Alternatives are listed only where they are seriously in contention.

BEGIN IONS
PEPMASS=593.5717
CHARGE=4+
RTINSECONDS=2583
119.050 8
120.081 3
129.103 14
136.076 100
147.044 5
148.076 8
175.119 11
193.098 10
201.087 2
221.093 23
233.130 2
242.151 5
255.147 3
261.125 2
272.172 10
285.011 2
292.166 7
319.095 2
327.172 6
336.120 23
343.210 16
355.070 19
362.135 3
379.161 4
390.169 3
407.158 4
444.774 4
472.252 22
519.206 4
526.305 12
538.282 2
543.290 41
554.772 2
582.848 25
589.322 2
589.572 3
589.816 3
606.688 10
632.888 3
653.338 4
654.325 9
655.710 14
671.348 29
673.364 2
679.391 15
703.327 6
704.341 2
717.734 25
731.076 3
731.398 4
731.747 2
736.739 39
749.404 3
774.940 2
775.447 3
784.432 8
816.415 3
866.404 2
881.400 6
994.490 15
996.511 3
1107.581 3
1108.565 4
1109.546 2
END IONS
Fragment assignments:
175.12	y1 +R
444.77	y7++
526.31	y8++ +Y
582.85	y9++ +L
774.94	y13++
606.69	y15+++ +IR
655.71	y16+++ +F
679.39	y17+++ +A
717.73	y18+++ +D
736.74	y19+++ +G
221.09	b2 +YG
336.12	b3 +D
407.16	b4 +A
193.10	a2
379.16	a4
589.32	precursor-NH3++++
120.08	imm F
136.08	imm Y
589.57	precursor-NH3++++ iso1
775.45	y13++ iso1
Leading candidate: YGDAFIRGNNVLYISTQKRR
Estimated confidence: 99%
PTMs: none | Formula: C105H167N33O30 | Calculated mass: 2370.2557 Da | Share of listed intensity explained: 52% | Bond coverage: 10 of 19 | Protein match: U6 snRNA-associated Sm-like protein LSm6 (LSM6, P62312) | Neutral mass: 2370.258 Da | Order taken from the database: I6-R7, G8-V11, I14-R19

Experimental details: Organism of origin: Homo sapiens. The protease used was trypsin. How were the ions fragmented? By HCD.